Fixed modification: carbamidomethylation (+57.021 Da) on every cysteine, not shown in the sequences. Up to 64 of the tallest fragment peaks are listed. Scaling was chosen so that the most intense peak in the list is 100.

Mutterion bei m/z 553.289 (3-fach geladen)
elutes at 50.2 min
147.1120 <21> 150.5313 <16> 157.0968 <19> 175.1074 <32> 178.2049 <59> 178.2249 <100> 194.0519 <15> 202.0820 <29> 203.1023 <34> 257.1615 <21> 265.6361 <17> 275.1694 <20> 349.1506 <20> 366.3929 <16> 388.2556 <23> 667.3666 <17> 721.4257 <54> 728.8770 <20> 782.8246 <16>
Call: TTSNFSGK(gg)GYIIQK
Chance of being right: 0.90
Molecular formula: C73H116N20O24 | Share of listed intensity explained: 41% | Bond coverage: 5 of 13 | Protein match: Ribosome quality control complex subunit NEMF (NEMF, O60524) | Residues: 238-251 | Stretches of unproven order: S3-K8, G9-I11
Matched peaks:
147.11: y1
275.17: y2
388.26: y3
721.43: y6
203.10: b2
257.16: y2-18
175.11: a2
349.15: internal-SNF

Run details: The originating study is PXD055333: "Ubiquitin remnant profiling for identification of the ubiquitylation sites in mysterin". The sample was obtained from Homo sapiens. The sample: strain: HEK293T; material: cells; genotype: mysterin RING finger mutant (H4014N) overexpression; extract: K-ε-GG ubiquitin remnant peptide enrichment. Proteins were cut into peptides with trypsin. Which instrument and fragmentation? Orbitrap Fusion Lumos and HCD.